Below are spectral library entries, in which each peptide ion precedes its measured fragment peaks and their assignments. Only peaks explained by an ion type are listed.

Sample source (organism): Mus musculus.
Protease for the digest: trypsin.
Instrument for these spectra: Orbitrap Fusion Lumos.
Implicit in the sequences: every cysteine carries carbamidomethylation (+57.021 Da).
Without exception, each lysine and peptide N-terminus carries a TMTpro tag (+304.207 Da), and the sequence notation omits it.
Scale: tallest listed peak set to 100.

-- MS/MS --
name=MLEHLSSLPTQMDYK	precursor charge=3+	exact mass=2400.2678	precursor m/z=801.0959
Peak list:
110.071:55% imm. H
136.075:22% imm. Y
212.102:4% TQ-H2O internal
230.113:4% TQ internal
267.108:5% EH internal
305.214:29% intact tag
309.155:4% PTQ-H2O internal
327.166:8% PTQ internal
436.254:18% b1
451.319:69% y1
499.276:9% b6-H2O++
508.281:13% b6++
542.792:13% b7-H2O++
549.338:14% b2
614.383:20% y2
650.387:10% a3
678.380:82% b3
729.410:15% y3
787.443:7% a4
815.439:100% b4
860.448:11% y4
928.523:18% b5
1084.574:4% b7-H2O
1186.609:9% y7
Confidence in the match: 0.99